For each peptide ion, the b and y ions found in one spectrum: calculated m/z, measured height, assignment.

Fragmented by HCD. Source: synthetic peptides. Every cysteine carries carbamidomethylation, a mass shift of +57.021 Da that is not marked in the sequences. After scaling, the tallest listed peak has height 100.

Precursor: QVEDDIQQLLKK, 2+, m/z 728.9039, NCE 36
147.113 58 y1
228.134 47 b2
275.208 100 y2
357.177 24 b3
388.292 49 y3
472.204 13 b4
501.376 49 y4
550.819 16 y9++
587.231 4 b5
615.340 29 y10++
629.434 38 y5
700.315 11 b6
757.493 60 y6
828.373 4 b7
870.577 51 y7
985.604 42 y8
1100.631 58 y9
1229.674 98 y10
1328.742 4 y11

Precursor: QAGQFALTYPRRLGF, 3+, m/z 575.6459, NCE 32
166.086 4 y1
200.103 7 b2
257.124 22 b3
373.227 3 y6++
454.759 6 y7++
492.293 2 y4
505.283 20 y8++
561.825 48 y9++
597.343 94 y10++
670.877 100 y11++
734.907 12 y12++
745.447 1 y6
763.417 85 y13++
798.936 23 y14++

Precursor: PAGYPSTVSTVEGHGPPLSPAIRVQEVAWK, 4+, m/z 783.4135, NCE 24
147.113 2 y1
169.097 10 b2
226.119 11 b3
333.192 3 y2
389.182 40 b4
629.020 3 y17+++
648.027 3 y18+++
692.331 5 b14++
720.841 6 b15++
769.368 5 b16++
786.757 3 y22+++
819.780 2 y23+++
845.986 10 y15++
853.462 2 y24+++
874.496 11 y16++
882.473 5 y25+++
909.808 2 b27+++
914.824 100 y26+++
933.487 5 b28+++
943.026 2 y17++
969.178 6 y27+++
971.536 3 y18++
988.186 14 y28+++
995.514 2 b29+++
1011.865 6 y29+++
1036.058 3 y19++
1179.632 3 y22++

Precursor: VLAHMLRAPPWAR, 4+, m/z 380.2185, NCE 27
175.119 10 y1
213.160 5 b2
246.156 24 y2
298.178 5 b8+++
313.674 4 y5++
330.529 2 b9+++
411.244 8 b7++
412.226 100 y10+++
427.243 5 y7++
432.235 22 y3
435.905 50 y11+++
446.763 20 b8++
473.599 50 y12+++
483.785 17 y8++
495.289 7 b9++
529.288 15 y4
549.305 78 y9++
617.835 47 y10++
626.341 7 y5
653.354 24 y11++
697.378 4 y6
892.519 1 b8

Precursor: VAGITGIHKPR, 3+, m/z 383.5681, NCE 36
171.113 35 b2
175.119 29 y1
228.134 5 b3
269.166 57 y4++
272.172 69 y2
325.708 6 y5++
341.218 2 b4
354.219 17 y6++
400.267 52 y3
404.743 38 y7++
461.285 2 y8++
489.796 8 y9++
525.314 3 y10++
537.326 100 y4
650.410 17 y5
707.431 67 y6
808.479 88 y7
921.563 2 y8
978.584 2 y9